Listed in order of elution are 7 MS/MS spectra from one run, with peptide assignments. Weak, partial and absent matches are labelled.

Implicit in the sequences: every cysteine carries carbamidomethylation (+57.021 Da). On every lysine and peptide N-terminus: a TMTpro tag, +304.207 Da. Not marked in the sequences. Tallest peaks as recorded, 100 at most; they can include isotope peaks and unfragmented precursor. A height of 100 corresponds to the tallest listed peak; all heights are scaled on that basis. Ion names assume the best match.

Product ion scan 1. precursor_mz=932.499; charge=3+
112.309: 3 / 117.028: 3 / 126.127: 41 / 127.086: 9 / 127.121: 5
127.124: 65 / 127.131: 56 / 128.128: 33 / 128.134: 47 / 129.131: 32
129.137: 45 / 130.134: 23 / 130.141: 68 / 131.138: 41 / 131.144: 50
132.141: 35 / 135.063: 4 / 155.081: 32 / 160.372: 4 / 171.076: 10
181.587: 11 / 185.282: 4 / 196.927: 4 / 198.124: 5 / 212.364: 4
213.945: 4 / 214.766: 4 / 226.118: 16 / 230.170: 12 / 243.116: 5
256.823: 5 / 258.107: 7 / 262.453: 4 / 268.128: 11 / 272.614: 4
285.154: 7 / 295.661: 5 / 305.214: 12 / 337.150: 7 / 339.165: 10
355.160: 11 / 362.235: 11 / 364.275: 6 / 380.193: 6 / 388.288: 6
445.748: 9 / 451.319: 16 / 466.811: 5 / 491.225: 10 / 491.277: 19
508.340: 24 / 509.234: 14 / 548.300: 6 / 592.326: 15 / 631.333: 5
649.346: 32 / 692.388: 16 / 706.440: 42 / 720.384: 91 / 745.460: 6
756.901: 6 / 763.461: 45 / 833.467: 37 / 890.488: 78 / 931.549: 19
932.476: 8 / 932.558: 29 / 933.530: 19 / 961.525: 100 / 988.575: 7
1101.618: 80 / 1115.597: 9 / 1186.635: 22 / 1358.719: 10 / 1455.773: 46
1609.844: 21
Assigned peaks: 451.319 y1; 508.340 y2; 706.440 y4; 763.461 y5; 988.575 y8; 1101.618 y9; 1358.719 y12; 1455.773 y13; 756.901 y14(2+); 1609.844 y15; 362.235 b1; 491.277 b2; 592.326 b3; 649.346 b4; 720.384 b5; 833.467 b6; 890.488 b7; 961.525 b8; 1115.597 b10; 1186.635 b11; 631.333 b4-H2O; 692.388 a5; 933.530 a8; 127.086 int. PG-CO; 155.081 int. PG; 171.076 int. P[+15.9949]G; 226.118 int. GAP; 258.107 int. P[+15.9949]GS; 268.128 int. GPP[+15.9949]; 339.165 int. P[+15.9949]GPA; 355.160 int. PP[+15.9949]GS; 380.193 int. PGAPG; 509.234 int. PGPP[+15.9949]GS; 305.214 intact tag; 126.127 tag reporter; 127.121 tag reporter; 127.124 tag reporter; 127.131 tag reporter; 128.128 tag reporter; 128.134 tag reporter; 129.131 tag reporter; 129.137 tag reporter; 130.134 tag reporter; 130.141 tag reporter; 131.138 tag reporter; 131.144 tag reporter; 132.141 tag reporter
Hits:
* GETGALGAPGAPGPP[+15.9949]GSP[+15.9949]GPAGPTGK, probability 70%
* something else, probability 30%

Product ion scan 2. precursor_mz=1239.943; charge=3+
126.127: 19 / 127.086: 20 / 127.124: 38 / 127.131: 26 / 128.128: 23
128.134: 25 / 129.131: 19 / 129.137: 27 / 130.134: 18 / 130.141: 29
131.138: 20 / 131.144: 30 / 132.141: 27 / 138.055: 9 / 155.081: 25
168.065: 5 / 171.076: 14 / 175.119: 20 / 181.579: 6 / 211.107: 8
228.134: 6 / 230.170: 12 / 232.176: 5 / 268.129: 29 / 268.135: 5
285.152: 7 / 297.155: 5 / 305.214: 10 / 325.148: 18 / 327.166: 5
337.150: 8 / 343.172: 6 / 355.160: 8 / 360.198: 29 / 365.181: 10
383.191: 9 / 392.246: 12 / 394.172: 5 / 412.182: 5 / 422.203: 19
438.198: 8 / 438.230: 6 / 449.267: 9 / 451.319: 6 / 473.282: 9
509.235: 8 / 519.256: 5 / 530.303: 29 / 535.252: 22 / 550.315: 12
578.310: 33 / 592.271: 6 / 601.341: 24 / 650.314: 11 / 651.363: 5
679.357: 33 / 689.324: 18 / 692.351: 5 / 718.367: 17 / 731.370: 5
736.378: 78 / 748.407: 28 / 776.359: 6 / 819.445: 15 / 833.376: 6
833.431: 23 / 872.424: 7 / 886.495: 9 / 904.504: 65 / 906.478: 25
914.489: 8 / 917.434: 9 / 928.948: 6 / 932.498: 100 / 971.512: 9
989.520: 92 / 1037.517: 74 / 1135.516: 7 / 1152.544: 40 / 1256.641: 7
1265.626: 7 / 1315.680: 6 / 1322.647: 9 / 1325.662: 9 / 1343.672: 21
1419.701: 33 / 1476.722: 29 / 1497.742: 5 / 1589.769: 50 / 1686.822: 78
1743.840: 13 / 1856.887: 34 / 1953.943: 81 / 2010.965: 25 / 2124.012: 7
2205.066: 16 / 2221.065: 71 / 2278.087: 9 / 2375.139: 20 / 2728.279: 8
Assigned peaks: 175.119 y1; 360.198 y3; 473.282 y4; 530.303 y5; 601.341 y6; 748.407 y7; 819.445 y8; 906.478 y9; 1037.517 y10; 1152.544 y11; 1265.626 y12; 1322.647 y13; 1419.701 y14; 1476.722 y15; 1589.769 y16; 1686.822 y17; 1743.840 y18; 872.424 y18(2+); 1856.887 y19; 928.948 y19(2+); 1953.943 y20; 2010.965 y21; 2124.012 y22; 2221.065 y23; 2278.087 y24; 2375.139 y25; 392.246 b1; 449.267 b2; 578.310 b3; 679.357 b4; 736.378 b5; 833.431 b6; 932.498 b7; 989.520 b8; 1256.641 b11; 1343.672 b12; 1497.742 b14; 343.172 y3-NH3; 1135.516 y11-NH3; 718.367 b5-H2O; 914.489 b7-H2O; 971.512 b8-H2O; 1325.662 b12-H2O; 550.315 a3; 651.363 a4; 904.504 a7; 1315.680 a12; 127.086 int. GP-CO; 155.081 int. GP; 171.076 int. P[+15.9949]G; 211.107 int. PP[+15.9949]; 228.134 int. GLG; 268.129 int. GPP[+15.9949]; 325.148 int. GPP[+15.9949]G; 355.160 int. PP[+15.9949]GS; 365.181 int. PGPP[+15.9949]; 383.191 int. PGID; 412.182 int. P[+15.9949]GSPG; 422.203 int. PGPP[+15.9949]G; 438.198 int. P[+15.9949]GPP[+15.9949]G; 438.230 int. P[+15.9949]GPGI; 509.235 int. PP[+15.9949]GSPG; 519.256 int. PGPP[+15.9949]GP; 535.252 int. PP[+15.9949]GPP[+15.9949]G; 305.214 intact tag; 126.127 tag reporter; 127.124 tag reporter; 127.131 tag reporter; 128.128 tag reporter; 128.134 tag reporter; 129.131 tag reporter; 129.137 tag reporter; 130.134 tag reporter; 130.141 tag reporter; 131.138 tag reporter; 131.144 tag reporter; 132.141 tag reporter
Hits:
* SGETGPVGPP[+15.9949]GSPGPP[+15.9949]GPP[+15.9949]GPP[+15.9949]GPGIDMSAFAGLGQR, probability 60%
* SGETGPVGPP[+15.9949]GSPGPPGP[+15.9949]P[+15.9949]GPP[+15.9949]GPGIDMSAFAGLGQR, probability 5%
* something else, probability 35%
These differ only in where the modification sits.

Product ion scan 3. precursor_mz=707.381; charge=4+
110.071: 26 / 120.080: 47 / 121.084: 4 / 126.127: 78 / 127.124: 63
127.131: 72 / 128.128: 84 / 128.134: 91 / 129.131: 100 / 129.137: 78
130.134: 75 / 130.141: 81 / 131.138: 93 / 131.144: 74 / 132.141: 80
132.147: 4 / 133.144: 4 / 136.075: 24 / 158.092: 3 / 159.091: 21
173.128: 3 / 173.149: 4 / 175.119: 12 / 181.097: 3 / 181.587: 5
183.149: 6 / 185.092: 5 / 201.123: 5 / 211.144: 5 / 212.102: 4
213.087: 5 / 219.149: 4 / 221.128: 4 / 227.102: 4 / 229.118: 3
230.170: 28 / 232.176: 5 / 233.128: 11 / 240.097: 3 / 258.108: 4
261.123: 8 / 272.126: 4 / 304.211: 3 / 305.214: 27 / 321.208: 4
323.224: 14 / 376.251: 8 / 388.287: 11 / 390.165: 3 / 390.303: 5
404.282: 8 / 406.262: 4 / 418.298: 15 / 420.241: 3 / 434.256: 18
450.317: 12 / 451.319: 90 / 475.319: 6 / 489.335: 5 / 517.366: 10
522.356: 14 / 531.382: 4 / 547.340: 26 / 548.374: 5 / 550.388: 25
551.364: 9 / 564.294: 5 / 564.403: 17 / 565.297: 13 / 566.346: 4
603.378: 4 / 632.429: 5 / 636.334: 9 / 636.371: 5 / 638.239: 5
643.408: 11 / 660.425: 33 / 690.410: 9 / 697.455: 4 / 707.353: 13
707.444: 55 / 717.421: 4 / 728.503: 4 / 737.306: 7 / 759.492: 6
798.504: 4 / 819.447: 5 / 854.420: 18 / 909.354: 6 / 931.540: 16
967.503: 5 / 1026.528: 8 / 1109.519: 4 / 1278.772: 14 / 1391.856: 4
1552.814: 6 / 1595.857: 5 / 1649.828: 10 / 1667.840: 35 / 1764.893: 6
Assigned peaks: 451.319 y1; 550.388 y2; 697.455 y3; 798.504 y4; 434.256 b1; 547.340 b2; 660.425 b3; 759.492 b4; 931.540 b6; 1552.814 b12; 1667.840 b13; 1764.893 b14; 1649.828 b13-H2O; 406.262 a1; 632.429 a3; 120.080 imm(F); 136.075 imm(Y); 305.214 intact tag; 126.127 tag reporter; 127.124 tag reporter; 127.131 tag reporter; 128.128 tag reporter; 128.134 tag reporter; 129.131 tag reporter; 129.137 tag reporter; 130.134 tag reporter; 130.141 tag reporter; 131.138 tag reporter; 131.144 tag reporter; 132.141 tag reporter; 132.147 tag reporter; 133.144 tag reporter; 121.084 imm(F) iso1
Hits:
* EILVGDVGQTVDDPYTTFVK + a sodium ion in place of a proton (+21.982 Da) (site open), probability 90%
From protein: Cofilin-1 (Cfl1, P18760) | Taxon: Mus musculus

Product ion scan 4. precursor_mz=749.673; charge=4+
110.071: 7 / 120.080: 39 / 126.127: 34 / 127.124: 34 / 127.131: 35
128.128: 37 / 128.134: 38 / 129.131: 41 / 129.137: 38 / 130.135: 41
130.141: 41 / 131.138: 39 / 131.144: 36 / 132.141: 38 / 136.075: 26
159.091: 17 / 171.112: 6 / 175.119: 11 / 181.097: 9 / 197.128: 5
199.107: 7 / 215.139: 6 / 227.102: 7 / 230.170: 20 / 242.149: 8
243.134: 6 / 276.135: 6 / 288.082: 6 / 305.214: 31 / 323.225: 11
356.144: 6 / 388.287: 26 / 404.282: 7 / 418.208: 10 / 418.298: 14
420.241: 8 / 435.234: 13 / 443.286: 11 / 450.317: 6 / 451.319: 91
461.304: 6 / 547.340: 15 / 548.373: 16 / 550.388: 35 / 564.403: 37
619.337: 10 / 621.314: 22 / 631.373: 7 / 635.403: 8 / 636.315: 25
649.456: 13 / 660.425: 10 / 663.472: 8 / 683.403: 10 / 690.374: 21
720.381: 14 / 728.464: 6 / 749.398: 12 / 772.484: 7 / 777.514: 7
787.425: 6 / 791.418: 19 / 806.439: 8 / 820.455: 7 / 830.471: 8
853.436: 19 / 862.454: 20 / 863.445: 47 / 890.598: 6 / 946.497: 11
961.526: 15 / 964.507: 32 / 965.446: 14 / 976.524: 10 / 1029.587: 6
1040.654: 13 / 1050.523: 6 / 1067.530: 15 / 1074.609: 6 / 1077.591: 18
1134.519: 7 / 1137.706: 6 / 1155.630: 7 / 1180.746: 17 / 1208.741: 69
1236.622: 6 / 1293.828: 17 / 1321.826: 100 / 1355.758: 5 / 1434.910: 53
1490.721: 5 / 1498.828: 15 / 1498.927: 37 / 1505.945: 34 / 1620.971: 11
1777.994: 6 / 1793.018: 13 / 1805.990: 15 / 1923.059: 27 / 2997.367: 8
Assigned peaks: 175.119 y1; 435.234 y3; 621.314 y4; 720.381 y5; 791.418 y6; 862.454 y7; 961.526 y8; 1074.609 y9; 1490.721 y13; 418.298 b1; 1040.654 b8; 1137.706 b9; 1208.741 b10; 1321.826 b11; 1434.910 b12; 1505.945 b13; 1620.971 b14; 1793.018 b16; 418.208 y3-NH3; 1180.746 a10; 1293.828 a11; 242.149 int. GLA; 288.082 int. N[+0.9840]GD; 136.075 imm(Y); 159.091 imm(W); 305.214 intact tag; 126.127 tag reporter; 127.124 tag reporter; 127.131 tag reporter; 128.128 tag reporter; 128.134 tag reporter; 129.131 tag reporter; 129.137 tag reporter; 130.135 tag reporter; 130.141 tag reporter; 131.138 tag reporter; 131.144 tag reporter; 132.141 tag reporter
Hits:
* LRPGLAAGPALIAN[+0.9840]GDELVAAVWPYR, probability 95%
Theoretical neutral mass: 2994.6616 Da | Cleavages seen: 17 of 25 | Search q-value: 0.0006 | Stretches of unproven order: R2-G8, G15-D16, P24-Y25

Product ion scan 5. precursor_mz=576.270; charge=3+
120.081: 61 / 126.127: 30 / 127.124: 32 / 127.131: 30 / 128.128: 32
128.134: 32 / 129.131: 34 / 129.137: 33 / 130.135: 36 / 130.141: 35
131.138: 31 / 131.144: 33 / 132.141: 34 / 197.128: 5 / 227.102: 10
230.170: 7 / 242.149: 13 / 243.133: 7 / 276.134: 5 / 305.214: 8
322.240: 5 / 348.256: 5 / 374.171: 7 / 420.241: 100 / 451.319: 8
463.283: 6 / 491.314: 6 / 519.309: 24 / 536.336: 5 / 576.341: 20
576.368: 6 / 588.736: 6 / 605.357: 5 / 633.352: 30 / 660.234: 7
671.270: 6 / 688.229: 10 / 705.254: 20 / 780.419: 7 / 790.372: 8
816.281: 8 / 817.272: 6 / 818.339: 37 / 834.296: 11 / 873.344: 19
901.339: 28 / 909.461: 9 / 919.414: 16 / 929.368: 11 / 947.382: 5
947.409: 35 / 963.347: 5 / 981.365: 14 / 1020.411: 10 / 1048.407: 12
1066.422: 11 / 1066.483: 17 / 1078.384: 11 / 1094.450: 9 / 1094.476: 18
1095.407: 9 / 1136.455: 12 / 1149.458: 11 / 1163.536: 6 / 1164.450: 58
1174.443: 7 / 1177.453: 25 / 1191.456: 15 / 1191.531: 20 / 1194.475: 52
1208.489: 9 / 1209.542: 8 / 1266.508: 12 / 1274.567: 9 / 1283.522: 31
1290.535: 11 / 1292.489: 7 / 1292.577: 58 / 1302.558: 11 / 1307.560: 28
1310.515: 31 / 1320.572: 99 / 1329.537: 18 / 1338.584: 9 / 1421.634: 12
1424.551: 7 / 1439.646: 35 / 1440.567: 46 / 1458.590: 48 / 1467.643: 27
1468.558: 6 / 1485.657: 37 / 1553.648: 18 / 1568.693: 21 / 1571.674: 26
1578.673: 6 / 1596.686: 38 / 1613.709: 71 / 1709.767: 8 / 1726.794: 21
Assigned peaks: 947.382 y7; 1094.450 y8; 1208.489 y9; 1307.560 y10; 420.241 b1; 519.309 b2; 633.352 b3; 780.419 b4; 947.409 b5; 1094.476 b6; 1191.531 b7; 1320.572 b8; 1467.643 b9; 242.149 y2-H2O; 243.133 y2-NH3; 929.368 y7-H2O; 1191.456 y9-NH3; 1290.535 y10-NH3; 1302.558 b8-H2O; 1578.673 b10-NH3; 491.314 a2; 605.357 a3; 919.414 a5; 1066.483 a6; 1163.536 a7; 1292.577 a8; 1439.646 a9; 1726.794 precursor; 374.171 int. FPE; 120.081 imm(F); 305.214 intact tag; 126.127 tag reporter; 127.124 tag reporter; 127.131 tag reporter; 128.128 tag reporter; 128.134 tag reporter; 129.131 tag reporter; 129.137 tag reporter; 130.135 tag reporter; 130.141 tag reporter; 131.138 tag reporter; 131.144 tag reporter; 132.141 tag reporter
Hits:
* DVNFEFPEFQL with a calcium ion in place of two protons (+37.947 Da) (unlocalised), probability 90%
From protein: Small ribosomal subunit protein eS7 (Rps7, P62082) | Taxon: Mus musculus

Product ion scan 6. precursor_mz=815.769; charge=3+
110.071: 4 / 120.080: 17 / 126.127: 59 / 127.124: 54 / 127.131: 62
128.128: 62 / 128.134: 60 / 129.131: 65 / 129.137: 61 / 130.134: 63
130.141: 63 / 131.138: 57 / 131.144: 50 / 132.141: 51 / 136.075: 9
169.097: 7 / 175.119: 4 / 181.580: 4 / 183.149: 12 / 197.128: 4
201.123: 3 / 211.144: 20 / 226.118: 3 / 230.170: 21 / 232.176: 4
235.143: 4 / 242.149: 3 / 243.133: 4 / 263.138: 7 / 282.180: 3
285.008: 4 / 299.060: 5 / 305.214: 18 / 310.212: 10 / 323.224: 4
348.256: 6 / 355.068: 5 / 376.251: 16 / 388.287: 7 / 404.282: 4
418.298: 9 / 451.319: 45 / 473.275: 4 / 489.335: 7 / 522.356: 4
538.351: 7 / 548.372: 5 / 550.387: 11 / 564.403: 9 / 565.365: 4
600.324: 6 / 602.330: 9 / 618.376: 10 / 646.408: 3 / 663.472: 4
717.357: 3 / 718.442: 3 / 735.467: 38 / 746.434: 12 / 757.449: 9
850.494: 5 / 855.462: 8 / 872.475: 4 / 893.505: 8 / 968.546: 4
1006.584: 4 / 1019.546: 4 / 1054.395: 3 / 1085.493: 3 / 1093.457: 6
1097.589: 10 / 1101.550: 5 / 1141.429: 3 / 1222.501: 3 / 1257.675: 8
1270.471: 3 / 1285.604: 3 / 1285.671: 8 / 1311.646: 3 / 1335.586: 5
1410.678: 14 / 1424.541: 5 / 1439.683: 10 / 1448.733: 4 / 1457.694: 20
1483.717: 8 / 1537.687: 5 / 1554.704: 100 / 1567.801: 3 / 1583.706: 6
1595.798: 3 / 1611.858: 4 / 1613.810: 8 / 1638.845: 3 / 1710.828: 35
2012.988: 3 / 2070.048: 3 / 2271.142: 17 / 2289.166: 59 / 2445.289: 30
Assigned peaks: 451.319 y1; 564.403 y2; 735.467 y4; 850.494 y5; 1311.646 y8; 2070.048 y14; 376.251 b1; 489.335 b2; 618.376 b3; 746.434 b4; 893.505 b5; 1006.584 b6; 1285.671 b8; 1448.733 b9; 1595.798 b10; 1710.828 b11; 718.442 y4-NH3; 348.256 a1; 1257.675 a8; 1567.801 a10; 2445.289 precursor; 120.080 imm(F); 136.075 imm(Y); 305.214 intact tag; 126.127 tag reporter; 127.124 tag reporter; 127.131 tag reporter; 128.128 tag reporter; 128.134 tag reporter; 129.131 tag reporter; 129.137 tag reporter; 130.134 tag reporter; 130.141 tag reporter; 131.138 tag reporter; 131.144 tag reporter; 132.141 tag reporter
Hits:
* ALEQFLQEYFDGNLK with a sodium ion in place of a proton (+21.982 Da); the site is not settled, probability 90%
From protein: Protein disulfide-isomerase A3 (Pdia3, P27773) | Taxon: Mus musculus

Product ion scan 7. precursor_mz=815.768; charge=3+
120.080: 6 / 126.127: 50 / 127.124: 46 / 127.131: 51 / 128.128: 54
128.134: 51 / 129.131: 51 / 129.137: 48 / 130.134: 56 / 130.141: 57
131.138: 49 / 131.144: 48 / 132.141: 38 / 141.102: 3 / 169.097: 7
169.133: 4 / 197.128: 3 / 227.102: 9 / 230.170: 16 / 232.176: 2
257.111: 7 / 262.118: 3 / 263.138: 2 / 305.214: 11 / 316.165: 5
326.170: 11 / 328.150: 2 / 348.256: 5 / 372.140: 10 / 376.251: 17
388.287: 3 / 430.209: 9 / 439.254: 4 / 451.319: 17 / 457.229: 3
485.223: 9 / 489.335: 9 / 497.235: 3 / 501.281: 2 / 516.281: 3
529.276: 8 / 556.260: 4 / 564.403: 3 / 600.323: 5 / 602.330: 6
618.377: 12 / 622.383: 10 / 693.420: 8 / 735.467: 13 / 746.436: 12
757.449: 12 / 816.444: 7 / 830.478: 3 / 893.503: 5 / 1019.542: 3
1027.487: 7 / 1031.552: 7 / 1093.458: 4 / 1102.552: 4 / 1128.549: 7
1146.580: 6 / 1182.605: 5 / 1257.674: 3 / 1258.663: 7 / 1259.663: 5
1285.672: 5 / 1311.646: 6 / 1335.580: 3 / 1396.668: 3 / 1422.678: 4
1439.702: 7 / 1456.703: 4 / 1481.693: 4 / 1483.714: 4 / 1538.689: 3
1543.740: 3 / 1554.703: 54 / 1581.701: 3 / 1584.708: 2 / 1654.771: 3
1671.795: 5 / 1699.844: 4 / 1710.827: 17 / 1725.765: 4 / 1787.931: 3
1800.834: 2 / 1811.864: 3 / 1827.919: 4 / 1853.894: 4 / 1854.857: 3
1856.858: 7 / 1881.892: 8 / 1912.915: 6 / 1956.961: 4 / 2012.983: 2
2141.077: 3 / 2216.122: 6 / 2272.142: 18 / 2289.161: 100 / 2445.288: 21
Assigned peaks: 451.319 y1; 564.403 y2; 735.467 y4; 1019.542 y6; 1182.605 y7; 1311.646 y8; 1439.702 y9; 1699.844 y11; 1827.919 y12; 1956.961 y13; 376.251 b1; 489.335 b2; 618.377 b3; 746.436 b4; 893.503 b5; 1710.827 b11; 1881.892 b13; 1422.678 y9-NH3; 348.256 a1; 1853.894 a13; 2445.288 precursor; 120.080 imm(F); 305.214 intact tag; 126.127 tag reporter; 127.124 tag reporter; 127.131 tag reporter; 128.128 tag reporter; 128.134 tag reporter; 129.131 tag reporter; 129.137 tag reporter; 130.134 tag reporter; 130.141 tag reporter; 131.138 tag reporter; 131.144 tag reporter; 132.141 tag reporter
Hits:
* ALEQFLQEYFDGNLK and a sodium ion in place of a proton (+21.982 Da), position not fixed by the fragments, probability 90%
From protein: Protein disulfide-isomerase A3 (Pdia3, P27773) | Taxon: Mus musculus

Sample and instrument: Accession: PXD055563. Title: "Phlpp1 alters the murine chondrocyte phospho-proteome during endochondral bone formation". Organism: Mus musculus. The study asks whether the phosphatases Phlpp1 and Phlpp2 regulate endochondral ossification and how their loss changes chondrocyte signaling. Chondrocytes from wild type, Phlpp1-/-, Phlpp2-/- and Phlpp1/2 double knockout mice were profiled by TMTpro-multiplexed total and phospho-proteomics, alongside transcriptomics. The sample: material: chondrocytes; extract: total protein (unenriched); fraction: 01. Digestion of the proteins employed trypsin. The instrument was Orbitrap Fusion Lumos.